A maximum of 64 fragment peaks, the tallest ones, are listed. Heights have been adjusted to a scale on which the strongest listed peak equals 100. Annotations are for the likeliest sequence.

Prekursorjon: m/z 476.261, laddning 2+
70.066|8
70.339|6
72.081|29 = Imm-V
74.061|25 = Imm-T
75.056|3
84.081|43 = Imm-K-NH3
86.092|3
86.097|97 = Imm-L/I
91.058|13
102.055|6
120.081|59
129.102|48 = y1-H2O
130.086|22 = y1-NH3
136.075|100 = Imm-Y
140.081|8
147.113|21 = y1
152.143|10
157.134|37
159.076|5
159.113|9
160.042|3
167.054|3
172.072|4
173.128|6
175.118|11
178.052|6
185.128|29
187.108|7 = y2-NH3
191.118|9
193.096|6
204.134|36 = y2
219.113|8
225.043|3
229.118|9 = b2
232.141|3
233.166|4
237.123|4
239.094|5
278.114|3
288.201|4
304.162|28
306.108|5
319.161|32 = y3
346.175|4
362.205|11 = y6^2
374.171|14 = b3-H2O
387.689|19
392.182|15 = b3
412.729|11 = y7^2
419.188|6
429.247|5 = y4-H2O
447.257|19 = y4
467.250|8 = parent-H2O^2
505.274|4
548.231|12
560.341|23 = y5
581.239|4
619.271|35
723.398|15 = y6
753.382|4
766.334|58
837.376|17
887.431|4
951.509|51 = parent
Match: (fo)-VTYIKDGK
Estimated confidence: 90%
Elemental formula: C43H70N10O14 | Matched intensity: 57% | Backbone bonds with an ion: 7 of 7 | Observed mass: 950.507 Da | Residues whose order the peaks leave open: none

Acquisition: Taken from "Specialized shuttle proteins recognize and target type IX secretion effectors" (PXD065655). Sample source (organism): Flavobacterium johnsoniae. Recorded for this sample: strain: CJ1827 (streptomycin-resistant derivative of ATCC 17061); material: cell lysate; medium: Casitone Yeast Extract (CYE); extract: anti-GFP co-immunoprecipitation after DSSO cross-linking. Digest: trypsin. Analysis was carried out on Q Exactive Plus. The peak lists were processed by MaxQuant, which moves fragments of known charge to their 1+ m/z.